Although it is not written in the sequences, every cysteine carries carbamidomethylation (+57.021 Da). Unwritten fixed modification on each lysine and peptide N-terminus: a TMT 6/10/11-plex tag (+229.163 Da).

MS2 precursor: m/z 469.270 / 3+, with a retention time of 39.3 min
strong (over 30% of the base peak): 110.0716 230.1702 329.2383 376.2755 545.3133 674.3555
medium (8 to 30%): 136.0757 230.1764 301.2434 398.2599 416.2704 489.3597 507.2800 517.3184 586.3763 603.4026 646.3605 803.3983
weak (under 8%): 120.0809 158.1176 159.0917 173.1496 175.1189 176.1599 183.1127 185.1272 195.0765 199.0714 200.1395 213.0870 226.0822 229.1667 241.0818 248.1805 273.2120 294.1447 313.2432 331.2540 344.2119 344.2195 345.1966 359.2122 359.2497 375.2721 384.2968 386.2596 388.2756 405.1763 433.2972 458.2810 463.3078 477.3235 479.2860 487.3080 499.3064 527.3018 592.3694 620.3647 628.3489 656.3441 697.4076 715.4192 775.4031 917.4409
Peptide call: VSEEENLK (99%)
Modified residues: only the fixed ones
Chemical formula: C55[13C]8H106N12[15N]2O21
Taxon: Homo sapiens
Neutral mass: 1404.788 Da
Stretches of unproven order: none
Matched peaks:
  376.2755 y1 +K
  489.3597 y2 +L
  603.4026 y3 +N
  329.2383 b1 +V
  416.2704 b2 +S
  545.3133 b3 +E
  674.3555 b4 +E
  803.3983 b5 +E
  917.4409 b6 +N
  359.2497 y1-17
  586.3763 y3-17
  715.4192 y4-17
  398.2599 b2-18
  527.3018 b3-18
  656.3441 b4-18
  301.2434 a1
  388.2756 a2
  517.3184 a3
  646.3605 a4
  775.4031 a5
  230.1702 intact tag

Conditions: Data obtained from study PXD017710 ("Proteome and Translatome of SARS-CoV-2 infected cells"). Species: Homo sapiens. Protease for the digest: trypsin. Measured on Q Exactive HF (HCD).